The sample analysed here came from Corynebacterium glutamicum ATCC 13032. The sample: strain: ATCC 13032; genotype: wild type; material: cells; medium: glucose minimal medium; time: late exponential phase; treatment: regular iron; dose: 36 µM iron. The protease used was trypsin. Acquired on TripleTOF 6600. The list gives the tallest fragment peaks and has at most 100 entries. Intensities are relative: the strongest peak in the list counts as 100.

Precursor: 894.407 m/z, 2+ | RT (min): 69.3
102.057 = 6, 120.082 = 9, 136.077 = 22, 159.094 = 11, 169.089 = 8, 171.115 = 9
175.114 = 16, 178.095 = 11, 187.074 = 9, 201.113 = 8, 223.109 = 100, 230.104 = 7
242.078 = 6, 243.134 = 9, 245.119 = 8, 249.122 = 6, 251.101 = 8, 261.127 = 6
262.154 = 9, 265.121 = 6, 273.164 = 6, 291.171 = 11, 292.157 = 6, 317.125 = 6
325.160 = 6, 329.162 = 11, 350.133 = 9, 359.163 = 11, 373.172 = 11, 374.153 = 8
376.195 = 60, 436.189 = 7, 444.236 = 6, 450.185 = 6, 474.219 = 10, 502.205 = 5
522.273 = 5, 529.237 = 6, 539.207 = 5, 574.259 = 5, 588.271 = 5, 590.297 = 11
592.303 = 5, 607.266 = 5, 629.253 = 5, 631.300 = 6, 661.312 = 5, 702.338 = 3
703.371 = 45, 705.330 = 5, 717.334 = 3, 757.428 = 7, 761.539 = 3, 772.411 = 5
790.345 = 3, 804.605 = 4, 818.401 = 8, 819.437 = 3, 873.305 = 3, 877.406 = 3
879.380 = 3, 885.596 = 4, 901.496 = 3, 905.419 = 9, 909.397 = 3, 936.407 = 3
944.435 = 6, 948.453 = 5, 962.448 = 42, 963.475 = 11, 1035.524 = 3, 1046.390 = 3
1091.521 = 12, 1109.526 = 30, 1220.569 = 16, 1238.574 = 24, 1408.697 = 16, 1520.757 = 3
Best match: SYEGLEFGSDLVDNSR (prob. 0.99)
Chemical formula: C76H114N20O30 | Theoretical neutral mass: 1786.8010 Da | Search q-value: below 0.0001 | Taxon: Corynebacterium glutamicum | Precursor neutral mass: 1786.799 Da
Annotation: {"F immonium": 120.082, "Y immonium": 136.077, "int GL": 171.115, "int EG": 187.074, "a2": 223.109, "int LE": 243.134, "b2": 251.101, "y2": 262.154, "int YEG": 350.133, "y3-17": 359.163, "int GSDL": 373.172, "y3": 376.195, "y5": 590.297, "y6": 703.371, "y7": 818.401, "y8": 905.419, "y9-18": 944.435, "y9": 962.448, "y10-18": 1091.521, "y10": 1109.526, "y11-18": 1220.569, "y11": 1238.574, "y13": 1408.697}